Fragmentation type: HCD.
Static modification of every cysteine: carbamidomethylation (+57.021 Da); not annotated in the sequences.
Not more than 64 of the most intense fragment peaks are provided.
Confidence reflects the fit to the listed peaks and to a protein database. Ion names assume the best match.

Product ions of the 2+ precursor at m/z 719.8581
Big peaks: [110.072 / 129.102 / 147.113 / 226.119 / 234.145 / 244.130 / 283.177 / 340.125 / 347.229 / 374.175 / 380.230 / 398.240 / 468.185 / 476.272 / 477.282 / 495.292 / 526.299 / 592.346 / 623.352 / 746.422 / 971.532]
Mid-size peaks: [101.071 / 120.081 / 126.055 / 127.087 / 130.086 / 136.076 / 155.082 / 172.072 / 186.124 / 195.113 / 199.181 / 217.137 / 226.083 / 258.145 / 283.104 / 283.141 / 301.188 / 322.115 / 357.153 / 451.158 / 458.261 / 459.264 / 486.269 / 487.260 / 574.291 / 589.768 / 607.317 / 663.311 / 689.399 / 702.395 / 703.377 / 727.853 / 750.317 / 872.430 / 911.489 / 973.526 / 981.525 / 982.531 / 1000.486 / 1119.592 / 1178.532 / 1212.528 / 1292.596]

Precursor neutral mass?
1437.702 Da, i.e. (m/z − 1.00728) × 2.

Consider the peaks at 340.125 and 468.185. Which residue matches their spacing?
Gap 128.060: glutamine (Q), residue mass 128.059.

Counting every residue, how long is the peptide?
It has 15 residues.

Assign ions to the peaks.
101.07 imm(Q) | 129.10 y1-18 | 130.09 y1-17 | 147.11 y1 | 186.12 y2-18 | 226.08 b3 | 283.14 internal PQG | 283.18 y3-18 | 301.19 y3 | 322.12 b4-18 | 340.13 b4 | 357.15 internal GGNQ | 380.23 y4-18 | 398.24 y4 | 451.16 b5-17 | 468.19 b5 | 486.27 y10^2 | 495.29 y5 | 592.35 y6 | 607.32 y12^2 | 689.40 y7 | 746.42 y8 | 750.32 b8 | 971.53 y10 | 1292.60 b14

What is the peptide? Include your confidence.
  (pyro)-QGGNQPQGPPPPPGK, probability 0.99

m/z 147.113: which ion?
It is y1 at m/z 147.113: the last residue (K), charge 1+.

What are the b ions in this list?
b3, b4, b5, b8 and b14.